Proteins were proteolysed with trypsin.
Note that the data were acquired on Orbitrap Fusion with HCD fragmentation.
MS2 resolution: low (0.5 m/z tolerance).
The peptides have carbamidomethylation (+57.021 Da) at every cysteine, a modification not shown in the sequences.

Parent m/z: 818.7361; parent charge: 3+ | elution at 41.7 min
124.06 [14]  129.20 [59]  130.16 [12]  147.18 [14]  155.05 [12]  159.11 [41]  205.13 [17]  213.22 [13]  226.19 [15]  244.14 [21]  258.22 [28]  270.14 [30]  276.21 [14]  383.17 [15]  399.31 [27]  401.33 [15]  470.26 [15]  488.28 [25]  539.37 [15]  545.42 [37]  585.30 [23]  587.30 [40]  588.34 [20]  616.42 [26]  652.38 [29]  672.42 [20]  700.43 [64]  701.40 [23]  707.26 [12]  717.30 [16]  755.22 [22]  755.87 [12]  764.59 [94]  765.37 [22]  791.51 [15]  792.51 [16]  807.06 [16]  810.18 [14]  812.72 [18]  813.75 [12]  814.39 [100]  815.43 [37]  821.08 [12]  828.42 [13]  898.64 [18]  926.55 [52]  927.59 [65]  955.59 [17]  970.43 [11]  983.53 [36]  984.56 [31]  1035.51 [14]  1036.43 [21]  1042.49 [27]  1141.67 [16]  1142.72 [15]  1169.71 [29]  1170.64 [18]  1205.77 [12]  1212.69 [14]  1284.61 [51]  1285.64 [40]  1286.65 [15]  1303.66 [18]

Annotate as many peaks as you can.
y1+ = 147.18, y2+ = 276.21, y4+ = 488.28, y5+ = 545.42, y6+ = 616.42, y7+ = 717.30, y8+ = 814.39, y9+ = 927.59, y10+ = 1042.49, b3+ = 401.33, b5+ = 587.30, b6+ = 700.43, b7++ = 399.31, b8+ = 926.55, b9+ = 983.53, b10+ = 1169.71, b10++ = 585.30, b11+ = 1284.61, b13++ = 764.59, b14++ = 821.08, y1-H2O+ = 129.20, y2-H2O+ = 258.22, y4-H2O+ = 470.26, b3-H2O+ = 383.17, a6+ = 672.42, a10+ = 1141.67, b17++ or a9+ = 955.59, W immonium = 159.11, b5+ 13C = 588.34, b6+ 13C = 701.40, y8+ 13C = 815.43

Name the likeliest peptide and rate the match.
MLRGELPEGWDKDLPTAGPDEK (confident, 99%)

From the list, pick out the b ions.
b3, b5, b6, b7, b8, b9, b10, b11, b13 and b14.

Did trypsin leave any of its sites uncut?
2 skipped, after R3 and K12.